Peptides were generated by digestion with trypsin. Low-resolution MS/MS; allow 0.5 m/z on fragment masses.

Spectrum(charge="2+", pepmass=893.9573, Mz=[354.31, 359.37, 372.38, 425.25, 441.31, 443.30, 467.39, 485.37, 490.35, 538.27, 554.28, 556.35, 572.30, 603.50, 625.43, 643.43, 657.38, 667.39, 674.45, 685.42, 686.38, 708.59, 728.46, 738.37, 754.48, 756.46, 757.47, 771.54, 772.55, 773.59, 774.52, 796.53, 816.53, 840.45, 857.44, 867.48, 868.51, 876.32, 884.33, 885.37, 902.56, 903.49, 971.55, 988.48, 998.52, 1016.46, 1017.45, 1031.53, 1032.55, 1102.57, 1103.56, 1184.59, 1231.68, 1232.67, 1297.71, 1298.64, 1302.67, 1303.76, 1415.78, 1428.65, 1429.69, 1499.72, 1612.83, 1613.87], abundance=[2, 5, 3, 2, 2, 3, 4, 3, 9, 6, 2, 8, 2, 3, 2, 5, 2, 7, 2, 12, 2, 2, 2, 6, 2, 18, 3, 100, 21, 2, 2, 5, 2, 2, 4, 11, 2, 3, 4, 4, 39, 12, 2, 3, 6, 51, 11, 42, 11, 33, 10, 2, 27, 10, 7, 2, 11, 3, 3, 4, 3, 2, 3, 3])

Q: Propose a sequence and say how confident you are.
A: EIELAEAEMPALMALR
Confidence in the match: secure, 99%
Close rivals: none

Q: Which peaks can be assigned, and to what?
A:
b3-H2O 354.31
y3 359.37
b3 372.38
b4-H2O 467.39
b4 485.37
y4 490.35
b5-H2O 538.27
b5 556.35
y5 603.50
b6-H2O 667.39
y6 674.45
b6 685.42
b6 iso1 686.38
a7 728.46
b7-H2O 738.37
y7-NH3 754.48
b7 756.46
b7 iso1 757.47
y7 771.54
y7 iso1 772.55
a8 857.44
b8-H2O 867.48
b8-H2O iso1 868.51
y8 902.56
y8 iso1 903.49
a9 988.48
b9-H2O 998.52
b9 1016.46
b9 iso1 1017.45
y9 1031.53
y9 iso1 1032.55
y10 1102.57
y10 iso1 1103.56
b11 1184.59
y11 1231.68
y11 iso1 1232.67
b12 1297.71
b12 iso1 1298.64
y12 1302.67
y12 iso1 1303.76
y13 1415.78
b13 1428.65
b13 iso1 1429.69
b14 1499.72
b15 1612.83
b15 iso1 1613.87

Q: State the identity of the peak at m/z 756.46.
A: Ion: b7. m/z: 756.46. Corresponds to the first 7 residues (EIELAEA), charge 1+.

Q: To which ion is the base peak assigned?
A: For m/z 771.54, the assignment is y7: the last 7 residues (PALMALR), charge 1+.